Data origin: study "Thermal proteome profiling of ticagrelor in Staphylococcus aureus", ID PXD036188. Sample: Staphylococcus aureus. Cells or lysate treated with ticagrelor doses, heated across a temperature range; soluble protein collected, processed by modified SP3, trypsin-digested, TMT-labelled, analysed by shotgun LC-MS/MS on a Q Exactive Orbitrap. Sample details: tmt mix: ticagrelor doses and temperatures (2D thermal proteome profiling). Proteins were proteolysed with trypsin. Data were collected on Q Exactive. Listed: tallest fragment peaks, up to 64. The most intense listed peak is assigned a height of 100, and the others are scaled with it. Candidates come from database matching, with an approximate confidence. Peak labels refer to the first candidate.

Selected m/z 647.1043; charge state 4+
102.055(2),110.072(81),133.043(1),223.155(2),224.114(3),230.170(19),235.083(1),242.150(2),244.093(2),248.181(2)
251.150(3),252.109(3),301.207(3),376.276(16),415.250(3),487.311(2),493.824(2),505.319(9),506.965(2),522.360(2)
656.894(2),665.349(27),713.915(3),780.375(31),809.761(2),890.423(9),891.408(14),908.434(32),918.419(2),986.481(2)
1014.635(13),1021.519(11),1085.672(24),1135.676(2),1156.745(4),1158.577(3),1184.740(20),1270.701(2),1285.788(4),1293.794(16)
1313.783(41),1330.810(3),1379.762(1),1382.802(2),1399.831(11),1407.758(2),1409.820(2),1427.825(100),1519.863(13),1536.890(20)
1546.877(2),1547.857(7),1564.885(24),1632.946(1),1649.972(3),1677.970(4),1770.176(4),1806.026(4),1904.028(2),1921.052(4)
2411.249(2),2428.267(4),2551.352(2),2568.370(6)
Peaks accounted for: {"376.276": "y1 +K(+229.16)", "505.319": "y2 +E", "665.349": "y3 +C(+57.02)", "780.375": "y4 +D", "908.434": "y5 +Q", "1021.519": "y6 +L", "1158.577": "y7 +H", "301.207": "b1 +(+229.16)-A", "415.250": "b2 +N", "1014.635": "b5 +IK(+229.16)E", "1085.672": "b6 +A", "1184.740": "b7 +V", "1313.783": "b8 +E", "1427.825": "b9 +N", "1564.885": "b10 +H", "1677.970": "b11 +L", "1806.026": "b12 +Q", "1921.052": "b13 +D", "487.311": "y2-18", "890.423": "y5-18", "891.408": "y5-17", "1409.820": "b9-18", "1546.877": "b10-18", "1547.857": "b10-17", "1904.028": "b13-17", "1156.745": "a7", "1285.788": "a8", "1399.831": "a9", "1536.890": "a10", "1649.972": "a11", "223.155": "int(HL-28)", "224.114": "int(NH-28)", "242.150": "int(LQ)", "244.093": "int(EN)", "251.150": "int(HL)", "252.109": "int(NH)", "102.055": "imm. E", "110.072": "imm. H", "133.043": "imm. C(cam)", "230.170": "intact tag"}
Peptide: (+229.16)-ANIK(+229.16)EAVENHLQDC(+57.02)EK(+229.16)
Conf.: 99%
Mods: a TMT 6/10/11-plex tag on the N-terminus, a TMT 6/10/11-plex tag on K4, carbamidomethylation on C14 and a TMT 6/10/11-plex tag on K16
Molecular formula: C102[13C]12H188N27[15N]3O35S
Precursor error: -0.3 ppm
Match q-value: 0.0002
From protein: Ribosomal RNA small subunit methyltransferase A (rsmA, Q932G1)
Protein's organism: Staphylococcus aureus
Precursor neutral mass: 2584.388 Da
Stretches of unproven order: I3-E5